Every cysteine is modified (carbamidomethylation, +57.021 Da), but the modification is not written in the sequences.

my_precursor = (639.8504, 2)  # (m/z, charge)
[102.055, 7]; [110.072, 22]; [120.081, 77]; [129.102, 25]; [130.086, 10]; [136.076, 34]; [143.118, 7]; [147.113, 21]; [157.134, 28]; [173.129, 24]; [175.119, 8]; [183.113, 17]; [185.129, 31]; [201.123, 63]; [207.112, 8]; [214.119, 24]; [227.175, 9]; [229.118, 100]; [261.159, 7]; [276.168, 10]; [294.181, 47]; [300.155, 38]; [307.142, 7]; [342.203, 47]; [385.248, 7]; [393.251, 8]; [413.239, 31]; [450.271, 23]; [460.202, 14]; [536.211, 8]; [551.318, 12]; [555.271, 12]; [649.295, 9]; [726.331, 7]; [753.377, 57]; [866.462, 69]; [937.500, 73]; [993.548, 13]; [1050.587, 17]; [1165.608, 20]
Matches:
* IDIAIDSTGVFK	99%
PTMs: none; Molecular formula: C58H95N13O19; Precursor error: -0.4 ppm; Bond coverage: 10 of 11; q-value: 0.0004; Protein: Glyceraldehyde-3-phosphate dehydrogenase 2 (TDH2, P00358); Protein positions: 90-101; Precursor neutral mass: 1277.686 Da; Order taken from the database: D6-S7
Fragment assignments: 147.113 [y1 +K]; 294.181 [y2 +F]; 393.251 [y3 +V]; 450.271 [y4 +G]; 551.318 [y5 +T]; 753.377 [y7 +DS]; 866.462 [y8 +I]; 937.500 [y9 +A]; 1050.587 [y10 +I]; 1165.608 [y11 +D]; 229.118 [b2 +ID]; 342.203 [b3 +I]; 413.239 [b4 +A]; 129.102 [y1-18]; 130.086 [y1-17]; 276.168 [y2-18]; 201.123 [a2]; 157.134 [int IA-28]; 185.129 [int IA]; 300.155 [int DIA]; 120.081 [imm F]

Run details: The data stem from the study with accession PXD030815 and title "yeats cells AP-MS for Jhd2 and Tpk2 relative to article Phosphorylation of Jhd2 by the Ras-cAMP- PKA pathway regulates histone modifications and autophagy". Sample origin: Saccharomyces cerevisiae. Sample details: material: affinity-purified protein complexes from cell lysate; medium: YPD rich medium; time: grown to OD600 1.0; extract: anti-FLAG or IgG bead affinity purification, on-bead trypsin digest. Cleavage enzyme: trypsin. Acquisition details: instrument Q Exactive HF, fragmentation HCD.